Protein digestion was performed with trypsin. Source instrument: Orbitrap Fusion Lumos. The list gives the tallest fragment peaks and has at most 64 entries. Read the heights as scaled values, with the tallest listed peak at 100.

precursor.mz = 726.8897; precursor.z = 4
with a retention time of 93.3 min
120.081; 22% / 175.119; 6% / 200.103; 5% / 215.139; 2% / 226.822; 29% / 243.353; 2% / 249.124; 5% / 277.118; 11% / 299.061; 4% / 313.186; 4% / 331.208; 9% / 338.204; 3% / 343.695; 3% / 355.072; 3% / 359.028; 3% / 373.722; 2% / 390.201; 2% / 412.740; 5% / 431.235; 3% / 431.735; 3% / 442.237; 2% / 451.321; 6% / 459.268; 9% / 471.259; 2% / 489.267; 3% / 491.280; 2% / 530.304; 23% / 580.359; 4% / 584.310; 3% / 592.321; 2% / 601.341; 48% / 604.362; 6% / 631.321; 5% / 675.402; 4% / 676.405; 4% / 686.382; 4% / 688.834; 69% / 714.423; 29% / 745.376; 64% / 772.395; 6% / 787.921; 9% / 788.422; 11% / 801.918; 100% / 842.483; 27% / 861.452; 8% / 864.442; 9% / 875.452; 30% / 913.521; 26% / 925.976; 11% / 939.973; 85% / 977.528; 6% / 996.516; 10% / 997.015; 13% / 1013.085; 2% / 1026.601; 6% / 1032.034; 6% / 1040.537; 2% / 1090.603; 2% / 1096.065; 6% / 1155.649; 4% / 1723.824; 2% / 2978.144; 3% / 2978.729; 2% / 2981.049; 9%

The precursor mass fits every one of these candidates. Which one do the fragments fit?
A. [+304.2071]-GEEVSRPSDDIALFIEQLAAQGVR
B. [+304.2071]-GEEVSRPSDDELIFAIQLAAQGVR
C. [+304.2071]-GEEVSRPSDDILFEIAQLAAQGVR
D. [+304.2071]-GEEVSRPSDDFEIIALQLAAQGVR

C, i.e. [+304.2071]-GEEVSRPSDDILFEIAQLAAQGVR.

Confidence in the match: 0.99
Annotation: y1+ = 175.119 | y3+ = 331.208 | y4+ = 459.268 | y5+ = 530.304 | y6+ = 601.341 | y7+ = 714.423 | y8+ = 842.483 | y9+ = 913.521 | y10+ = 1026.601 | y11+ = 1155.649 | b2+ = 491.280 | b9++ = 631.321 | b10++ = 688.834 | b11++ = 745.376 | b12++ = 801.918 | b13++ = 875.452 | b14++ = 939.973 | b15++ = 996.516 | b16++ = 1032.034 | b17++ = 1096.065 | y4-NH3+ = 442.237 | y6-NH3+ = 584.310 | a3+ = 592.321 | internal-AQ = 200.103 | internal-FE-CO = 249.124 | internal-FE = 277.118 | internal-IAQ = 313.186 | internal-LFE = 390.201 | internal-DILF = 489.267 | imm(F) = 120.081 | b15++ isotope = 997.015